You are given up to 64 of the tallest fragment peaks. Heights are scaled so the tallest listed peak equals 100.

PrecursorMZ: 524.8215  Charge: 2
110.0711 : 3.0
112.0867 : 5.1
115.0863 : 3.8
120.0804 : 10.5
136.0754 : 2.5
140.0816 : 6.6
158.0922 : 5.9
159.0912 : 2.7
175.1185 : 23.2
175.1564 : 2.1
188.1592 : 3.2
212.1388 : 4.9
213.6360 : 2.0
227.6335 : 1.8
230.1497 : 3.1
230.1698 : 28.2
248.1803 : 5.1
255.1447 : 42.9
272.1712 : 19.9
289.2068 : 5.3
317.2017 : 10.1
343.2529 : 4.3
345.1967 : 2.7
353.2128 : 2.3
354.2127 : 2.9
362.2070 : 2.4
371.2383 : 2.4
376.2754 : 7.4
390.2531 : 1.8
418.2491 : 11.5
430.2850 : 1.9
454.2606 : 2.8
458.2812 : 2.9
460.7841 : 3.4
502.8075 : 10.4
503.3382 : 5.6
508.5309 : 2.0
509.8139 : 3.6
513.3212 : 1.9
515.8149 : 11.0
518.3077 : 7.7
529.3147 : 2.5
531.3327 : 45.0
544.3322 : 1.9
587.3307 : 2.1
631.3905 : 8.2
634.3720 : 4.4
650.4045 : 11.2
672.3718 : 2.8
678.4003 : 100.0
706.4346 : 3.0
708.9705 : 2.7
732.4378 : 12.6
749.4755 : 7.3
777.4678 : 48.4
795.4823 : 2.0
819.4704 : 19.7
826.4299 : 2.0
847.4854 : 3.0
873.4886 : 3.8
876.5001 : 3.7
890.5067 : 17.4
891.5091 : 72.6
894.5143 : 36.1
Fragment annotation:
175.1185,y(1)
272.1712,y(2)
371.2383,y(3)
518.3077,y(4)
631.3905,y(5)
732.4378,y(6)
317.2017,b(1)
418.2491,b(2)
531.3327,b(3)
678.4003,b(4)
777.4678,b(5)
158.0922,y(1)-NH3
255.1447,y(2)-NH3
354.2127,y(3)-NH3
513.3212,b(3)-H2O
289.2068,a(1)
390.2531,a(2)
503.3382,a(3)
650.4045,a(4)
749.4755,a(5)
515.8149,precursor-H2O++
362.2070,int(TLF)
112.0867,imm R-NH3
120.0804,imm F
230.1698,tag ion
Peptide: (tmt)-STLFVPR (prob. 0.99)
Modifications: a TMT 6/10/11-plex tag on the N-terminus; Mass error: +0.5 ppm; Bond coverage: 6 of 6; Source protein: Xaa-Pro dipeptidase (PEPD, A0ABI7X4S9); Precursor neutral mass: 1047.628 Da; Residues whose order the peaks leave open: none

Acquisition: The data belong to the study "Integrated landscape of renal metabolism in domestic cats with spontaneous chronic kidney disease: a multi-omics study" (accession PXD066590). Sample: Felis catus. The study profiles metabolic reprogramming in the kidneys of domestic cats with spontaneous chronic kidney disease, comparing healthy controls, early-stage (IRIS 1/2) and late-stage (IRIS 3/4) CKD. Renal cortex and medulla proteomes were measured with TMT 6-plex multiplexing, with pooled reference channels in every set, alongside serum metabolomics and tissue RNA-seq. Sample details: material: kidney medulla. Digestion: trypsin. Note that the instrument was Orbitrap Fusion Lumos.